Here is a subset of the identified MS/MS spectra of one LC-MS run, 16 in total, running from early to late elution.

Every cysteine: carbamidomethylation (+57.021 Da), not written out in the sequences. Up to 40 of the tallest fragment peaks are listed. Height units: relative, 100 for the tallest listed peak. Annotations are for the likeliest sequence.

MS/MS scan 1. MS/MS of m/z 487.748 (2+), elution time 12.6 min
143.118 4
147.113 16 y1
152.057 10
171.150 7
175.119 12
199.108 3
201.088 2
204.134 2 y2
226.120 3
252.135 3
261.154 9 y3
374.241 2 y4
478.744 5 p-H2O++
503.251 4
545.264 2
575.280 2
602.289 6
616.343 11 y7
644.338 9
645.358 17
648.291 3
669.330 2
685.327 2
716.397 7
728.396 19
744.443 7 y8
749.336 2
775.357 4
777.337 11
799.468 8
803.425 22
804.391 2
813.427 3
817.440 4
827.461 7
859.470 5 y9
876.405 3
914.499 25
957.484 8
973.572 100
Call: DDKGNAIGGK
Conf.: 0.99
PTMs: none | Taxon: Homo sapiens | Stretches of unproven order: G4-A6

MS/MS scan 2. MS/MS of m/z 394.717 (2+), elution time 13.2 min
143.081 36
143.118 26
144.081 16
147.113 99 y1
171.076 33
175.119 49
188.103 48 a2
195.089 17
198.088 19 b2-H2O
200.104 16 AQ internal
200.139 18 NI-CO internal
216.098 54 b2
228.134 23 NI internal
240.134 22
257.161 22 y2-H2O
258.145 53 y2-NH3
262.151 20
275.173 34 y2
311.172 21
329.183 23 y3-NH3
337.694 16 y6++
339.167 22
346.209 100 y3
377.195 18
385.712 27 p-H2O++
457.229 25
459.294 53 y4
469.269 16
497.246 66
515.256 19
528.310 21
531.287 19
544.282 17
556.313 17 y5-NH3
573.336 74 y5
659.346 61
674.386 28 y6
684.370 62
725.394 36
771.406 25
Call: NTNIAQK
Conf.: 0.99
PTMs: none | Taxon: Homo sapiens | Stretches of unproven order: none

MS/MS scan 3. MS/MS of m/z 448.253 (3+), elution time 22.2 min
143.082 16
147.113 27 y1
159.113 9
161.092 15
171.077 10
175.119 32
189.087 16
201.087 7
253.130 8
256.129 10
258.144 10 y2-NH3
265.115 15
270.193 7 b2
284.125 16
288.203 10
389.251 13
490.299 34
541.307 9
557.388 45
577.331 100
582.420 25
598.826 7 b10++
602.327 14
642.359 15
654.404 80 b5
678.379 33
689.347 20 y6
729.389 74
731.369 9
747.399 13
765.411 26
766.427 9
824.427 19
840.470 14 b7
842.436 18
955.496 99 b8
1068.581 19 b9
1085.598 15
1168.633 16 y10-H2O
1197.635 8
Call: RLLRDADDLQK
Conf.: 0.99
PTMs: none | Taxon: Homo sapiens | Stretches of unproven order: R1-L2, L3-D5, A6-D7

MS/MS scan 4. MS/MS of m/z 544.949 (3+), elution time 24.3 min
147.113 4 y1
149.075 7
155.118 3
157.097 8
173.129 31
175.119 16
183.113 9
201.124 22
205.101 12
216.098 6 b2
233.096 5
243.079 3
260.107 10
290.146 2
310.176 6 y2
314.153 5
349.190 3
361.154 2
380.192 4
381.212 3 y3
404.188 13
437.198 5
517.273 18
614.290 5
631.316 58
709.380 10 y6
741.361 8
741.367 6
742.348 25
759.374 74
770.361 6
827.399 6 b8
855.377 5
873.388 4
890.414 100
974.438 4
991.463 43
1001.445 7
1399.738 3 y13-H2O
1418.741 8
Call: SQVRPSDGPSQIAYK
Conf.: 0.90
PTMs: none | Taxon: Homo sapiens | Stretches of unproven order: S1-Q2, V3-G8, S10-I12
Likely interfering peptide: VTMQNLNDR [z=2] - y1 at 175.119, b2 at 201.124, y2 at 290.146, y3 at 404.188, y4 at 517.273, y5 at 631.316, y6 at 759.374, y7 at 890.414, y8 at 991.463

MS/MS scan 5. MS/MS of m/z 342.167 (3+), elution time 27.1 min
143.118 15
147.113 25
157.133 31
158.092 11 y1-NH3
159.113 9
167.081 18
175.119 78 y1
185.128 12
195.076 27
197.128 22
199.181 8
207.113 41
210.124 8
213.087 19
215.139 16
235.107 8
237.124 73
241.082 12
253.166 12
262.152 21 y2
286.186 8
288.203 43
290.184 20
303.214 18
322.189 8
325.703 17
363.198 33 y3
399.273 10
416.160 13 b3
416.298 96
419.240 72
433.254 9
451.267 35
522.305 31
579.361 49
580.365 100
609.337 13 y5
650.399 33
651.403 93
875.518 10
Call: DYHFVTSR
Conf.: 0.90
PTMs: none | Taxon: Homo sapiens | Stretches of unproven order: D1-H3, F4-V5

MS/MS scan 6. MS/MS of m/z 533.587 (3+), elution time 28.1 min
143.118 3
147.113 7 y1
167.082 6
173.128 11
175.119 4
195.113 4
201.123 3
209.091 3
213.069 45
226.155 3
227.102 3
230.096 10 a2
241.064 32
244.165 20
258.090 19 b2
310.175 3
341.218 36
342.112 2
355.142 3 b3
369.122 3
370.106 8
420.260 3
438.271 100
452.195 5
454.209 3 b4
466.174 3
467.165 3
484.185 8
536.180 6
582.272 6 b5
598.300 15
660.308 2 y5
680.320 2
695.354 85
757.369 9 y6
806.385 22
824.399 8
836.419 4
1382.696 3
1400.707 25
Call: CPPVQPYPPCQQK
Conf.: 0.90
PTMs: only the fixed ones | Taxon: Homo sapiens | Stretches of unproven order: C1-P2, P6-Y7, P9-Q12

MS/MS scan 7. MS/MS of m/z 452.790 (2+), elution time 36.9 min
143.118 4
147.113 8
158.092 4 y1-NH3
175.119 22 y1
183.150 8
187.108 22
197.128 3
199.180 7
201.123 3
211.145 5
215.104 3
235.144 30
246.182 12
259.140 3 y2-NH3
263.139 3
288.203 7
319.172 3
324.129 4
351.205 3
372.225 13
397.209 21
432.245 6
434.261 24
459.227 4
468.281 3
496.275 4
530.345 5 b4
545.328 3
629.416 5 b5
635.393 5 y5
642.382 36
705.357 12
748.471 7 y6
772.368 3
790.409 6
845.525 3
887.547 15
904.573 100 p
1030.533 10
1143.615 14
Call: RLFLVTR
Conf.: 0.90
PTMs: none | Taxon: Homo sapiens | Stretches of unproven order: F3-L4

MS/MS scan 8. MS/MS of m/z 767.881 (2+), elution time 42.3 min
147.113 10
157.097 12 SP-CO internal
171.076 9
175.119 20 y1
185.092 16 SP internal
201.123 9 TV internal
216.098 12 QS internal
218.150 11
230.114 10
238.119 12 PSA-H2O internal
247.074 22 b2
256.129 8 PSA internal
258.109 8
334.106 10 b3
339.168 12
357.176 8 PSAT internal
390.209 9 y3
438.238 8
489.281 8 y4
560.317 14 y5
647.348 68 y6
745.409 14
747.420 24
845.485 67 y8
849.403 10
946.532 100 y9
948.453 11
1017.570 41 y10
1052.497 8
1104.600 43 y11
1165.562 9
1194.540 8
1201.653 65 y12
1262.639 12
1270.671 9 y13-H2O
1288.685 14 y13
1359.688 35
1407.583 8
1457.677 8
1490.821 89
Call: MDSPSATVVSAVQSR
Conf.: 0.99
PTMs: none | Taxon: Homo sapiens | Stretches of unproven order: M1-D2, Q13-S14

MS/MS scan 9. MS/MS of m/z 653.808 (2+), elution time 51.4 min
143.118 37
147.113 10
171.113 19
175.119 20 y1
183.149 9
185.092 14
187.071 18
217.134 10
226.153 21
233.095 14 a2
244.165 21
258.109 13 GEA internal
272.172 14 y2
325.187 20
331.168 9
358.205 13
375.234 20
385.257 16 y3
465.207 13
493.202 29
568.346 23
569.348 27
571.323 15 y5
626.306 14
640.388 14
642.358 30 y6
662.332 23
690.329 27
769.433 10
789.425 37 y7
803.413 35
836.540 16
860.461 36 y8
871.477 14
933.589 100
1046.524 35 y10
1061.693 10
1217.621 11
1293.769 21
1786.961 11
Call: EMGEAFAADIPR
Conf.: 0.99
PTMs: none | Taxon: Homo sapiens | Stretches of unproven order: E1-M2, G3-E4, A8-D9

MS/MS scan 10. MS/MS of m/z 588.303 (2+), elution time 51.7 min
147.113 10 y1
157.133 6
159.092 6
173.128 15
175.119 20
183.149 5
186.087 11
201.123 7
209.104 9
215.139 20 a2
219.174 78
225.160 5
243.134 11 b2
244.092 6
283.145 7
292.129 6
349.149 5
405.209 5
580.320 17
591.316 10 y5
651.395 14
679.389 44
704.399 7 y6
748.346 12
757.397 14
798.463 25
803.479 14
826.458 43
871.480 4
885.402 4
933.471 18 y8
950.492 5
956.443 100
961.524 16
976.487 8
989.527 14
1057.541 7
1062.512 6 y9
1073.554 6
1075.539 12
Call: LENDIAEIMK
Conf.: 0.90
PTMs: none | Taxon: Homo sapiens | Stretches of unproven order: N3-D4, A6-M9

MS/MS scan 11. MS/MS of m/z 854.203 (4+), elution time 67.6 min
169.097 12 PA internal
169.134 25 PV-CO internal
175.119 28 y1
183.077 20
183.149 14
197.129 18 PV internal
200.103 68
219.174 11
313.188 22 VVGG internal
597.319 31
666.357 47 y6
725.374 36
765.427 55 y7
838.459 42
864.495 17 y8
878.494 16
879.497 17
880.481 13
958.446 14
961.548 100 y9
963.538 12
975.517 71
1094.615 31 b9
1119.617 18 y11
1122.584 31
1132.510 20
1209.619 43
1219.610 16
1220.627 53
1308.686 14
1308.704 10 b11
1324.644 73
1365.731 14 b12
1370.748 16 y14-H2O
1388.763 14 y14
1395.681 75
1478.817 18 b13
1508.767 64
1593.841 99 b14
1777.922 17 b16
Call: KRPIHLSFDVDGLDPSFTPATGTPVVGGLTYR
Conf.: 0.90
PTMs: none | Taxon: Homo sapiens | Stretches of unproven order: K1-D9, V10-D11, P15-S16, F17-T18, P19-T21, G22-T23, G27-Y31

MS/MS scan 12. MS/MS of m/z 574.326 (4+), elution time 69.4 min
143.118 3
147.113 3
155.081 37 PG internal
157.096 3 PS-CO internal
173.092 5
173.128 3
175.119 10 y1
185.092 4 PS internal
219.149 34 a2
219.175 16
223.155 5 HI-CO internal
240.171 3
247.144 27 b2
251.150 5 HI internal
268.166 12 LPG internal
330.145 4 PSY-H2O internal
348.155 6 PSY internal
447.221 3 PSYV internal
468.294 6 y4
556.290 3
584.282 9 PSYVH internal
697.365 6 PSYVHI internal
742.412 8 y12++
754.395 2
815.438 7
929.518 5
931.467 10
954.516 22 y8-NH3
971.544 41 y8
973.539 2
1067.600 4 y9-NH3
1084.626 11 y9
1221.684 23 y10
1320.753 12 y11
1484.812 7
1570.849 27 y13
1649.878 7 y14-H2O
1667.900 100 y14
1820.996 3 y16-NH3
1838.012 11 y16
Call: VFLPGLPSYVHIPSYRPPVR
Conf.: 0.99
PTMs: none | Taxon: Homo sapiens | Stretches of unproven order: V1-F2, L3-P4, G5-L6, P13-R16, P17-V19

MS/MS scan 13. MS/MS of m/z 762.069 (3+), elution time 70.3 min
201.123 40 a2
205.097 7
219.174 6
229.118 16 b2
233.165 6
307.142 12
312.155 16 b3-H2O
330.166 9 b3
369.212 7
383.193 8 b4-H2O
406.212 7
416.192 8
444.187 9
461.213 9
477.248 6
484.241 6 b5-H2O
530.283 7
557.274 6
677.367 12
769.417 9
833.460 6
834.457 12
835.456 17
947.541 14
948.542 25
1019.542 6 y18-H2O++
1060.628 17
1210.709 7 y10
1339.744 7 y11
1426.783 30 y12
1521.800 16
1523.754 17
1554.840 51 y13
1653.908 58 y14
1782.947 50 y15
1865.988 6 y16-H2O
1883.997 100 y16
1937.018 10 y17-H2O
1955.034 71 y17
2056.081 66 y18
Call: DLTATEVQSETALLTWRPPR
Conf.: 0.90
PTMs: none | Taxon: Homo sapiens | Stretches of unproven order: D1-L2, T11-R20

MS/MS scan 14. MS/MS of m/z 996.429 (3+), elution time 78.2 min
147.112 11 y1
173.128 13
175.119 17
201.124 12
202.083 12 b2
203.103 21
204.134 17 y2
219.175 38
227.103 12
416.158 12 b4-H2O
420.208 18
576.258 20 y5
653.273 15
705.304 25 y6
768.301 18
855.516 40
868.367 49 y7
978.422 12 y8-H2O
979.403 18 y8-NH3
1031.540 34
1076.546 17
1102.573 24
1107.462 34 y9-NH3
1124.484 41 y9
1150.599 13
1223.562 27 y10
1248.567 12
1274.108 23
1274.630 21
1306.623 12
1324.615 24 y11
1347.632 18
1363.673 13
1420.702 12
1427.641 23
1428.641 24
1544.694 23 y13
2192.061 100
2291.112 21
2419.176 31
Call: NSMTFSGPVEDMFGYTVQQYENEEGK
Conf.: 0.90
PTMs: none | Taxon: Homo sapiens | Stretches of unproven order: N1-S2, M3-F13, G14-Y15, N22-E24

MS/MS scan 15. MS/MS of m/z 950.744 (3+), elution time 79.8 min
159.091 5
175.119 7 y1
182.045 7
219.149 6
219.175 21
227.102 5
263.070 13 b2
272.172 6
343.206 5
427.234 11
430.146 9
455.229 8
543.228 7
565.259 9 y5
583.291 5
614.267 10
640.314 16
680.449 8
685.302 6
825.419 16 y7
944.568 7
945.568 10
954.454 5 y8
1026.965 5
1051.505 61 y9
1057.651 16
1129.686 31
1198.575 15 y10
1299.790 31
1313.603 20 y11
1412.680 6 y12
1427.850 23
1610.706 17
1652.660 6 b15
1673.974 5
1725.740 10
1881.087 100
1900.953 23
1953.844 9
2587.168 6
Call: DM(ox)MSEIDRDGNGTVDFPEFLGMMAR
Conf.: 0.90
PTMs: oxidation on M2 | Taxon: Homo sapiens | Stretches of unproven order: D1-M2, M3-T13, F19-L20, G21-A24

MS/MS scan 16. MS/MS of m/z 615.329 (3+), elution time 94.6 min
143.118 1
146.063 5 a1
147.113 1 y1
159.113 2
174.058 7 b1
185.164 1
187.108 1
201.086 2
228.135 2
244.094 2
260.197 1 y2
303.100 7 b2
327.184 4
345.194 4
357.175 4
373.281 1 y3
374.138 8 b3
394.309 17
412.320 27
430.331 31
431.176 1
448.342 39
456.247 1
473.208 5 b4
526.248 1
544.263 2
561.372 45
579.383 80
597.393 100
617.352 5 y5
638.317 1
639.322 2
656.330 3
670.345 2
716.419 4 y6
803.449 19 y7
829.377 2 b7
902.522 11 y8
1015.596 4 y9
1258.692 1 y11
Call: (ac)-MEAVLNELVSVEDLLK
Conf.: 0.99
PTMs: acetylation on the N-terminus | Taxon: Homo sapiens | Stretches of unproven order: N6-E7, E12-D13

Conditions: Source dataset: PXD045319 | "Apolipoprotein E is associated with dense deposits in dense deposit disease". The sample under study is from Homo sapiens. Conditions of this sample: material: laser-microdissected glomeruli (FFPE kidney biopsy); clinical group: dense deposit disease. Protease used: trypsin.